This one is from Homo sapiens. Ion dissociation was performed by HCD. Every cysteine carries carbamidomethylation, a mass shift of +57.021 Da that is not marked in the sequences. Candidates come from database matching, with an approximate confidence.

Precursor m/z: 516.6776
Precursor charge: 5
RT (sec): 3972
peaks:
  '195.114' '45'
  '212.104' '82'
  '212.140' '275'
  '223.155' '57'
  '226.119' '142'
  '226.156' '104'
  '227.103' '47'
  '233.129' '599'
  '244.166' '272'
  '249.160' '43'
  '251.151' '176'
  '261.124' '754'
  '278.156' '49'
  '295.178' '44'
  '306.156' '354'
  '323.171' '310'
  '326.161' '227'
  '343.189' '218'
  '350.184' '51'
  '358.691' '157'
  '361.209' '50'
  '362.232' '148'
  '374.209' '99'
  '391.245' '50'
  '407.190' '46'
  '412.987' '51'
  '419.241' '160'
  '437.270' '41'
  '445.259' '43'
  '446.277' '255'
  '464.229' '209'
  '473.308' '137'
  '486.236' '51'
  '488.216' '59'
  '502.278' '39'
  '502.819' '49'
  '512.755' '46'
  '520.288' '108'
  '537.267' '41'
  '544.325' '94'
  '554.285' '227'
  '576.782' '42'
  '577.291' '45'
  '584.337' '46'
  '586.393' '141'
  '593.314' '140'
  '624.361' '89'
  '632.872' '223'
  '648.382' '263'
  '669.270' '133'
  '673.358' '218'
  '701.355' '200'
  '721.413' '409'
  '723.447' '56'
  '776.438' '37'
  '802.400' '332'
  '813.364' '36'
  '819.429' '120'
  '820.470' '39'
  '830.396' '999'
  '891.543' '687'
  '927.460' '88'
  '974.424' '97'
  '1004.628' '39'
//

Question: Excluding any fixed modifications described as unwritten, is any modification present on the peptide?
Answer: None.

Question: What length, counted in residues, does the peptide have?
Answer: The peptide is 21 residues long.

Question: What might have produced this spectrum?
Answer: WRPNFEPPQYPYIPAHITKPK
Estimated probability: 0.99

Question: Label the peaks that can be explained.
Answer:
m/z 830.396: b6
m/z 261.124: YP internal
m/z 891.543: y8
m/z 233.129: YP-CO internal
m/z 306.156: PAH internal
m/z 802.400: a6
m/z 323.171: PPQ internal
m/z 244.166: y2
m/z 648.382: PAHITK internal
m/z 446.277: y8^2
m/z 326.161: b2-NH3
m/z 554.285: b4
m/z 632.872: y11^2
m/z 343.189: b2
m/z 673.358: a5
m/z 464.229: b7^2
m/z 701.355: b5
m/z 251.151: HI internal
m/z 419.241: IPAH internal
m/z 362.232: y6^2
m/z 226.119: PQ internal
m/z 586.393: y5
m/z 473.308: y4
m/z 520.288: PAHIT internal
m/z 226.156: y2-H2O
m/z 374.209: PYI internal
m/z 624.361: y11-NH3^2
m/z 927.460: b7
m/z 212.104: PN internal
m/z 488.216: PNFE internal
m/z 223.155: HI-CO internal
m/z 723.447: y6
m/z 486.236: PPQY internal
m/z 502.819: y9^2
m/z 227.103: EP internal
m/z 512.755: b8^2
m/z 407.190: b6-NH3^2
m/z 195.114: PP internal
m/z 576.782: b9^2
m/z 437.270: y8-H2O^2
m/z 1004.628: y9
m/z 813.364: b6-NH3

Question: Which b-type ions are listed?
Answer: b2, b4, b5, b6, b7, b8 and b9.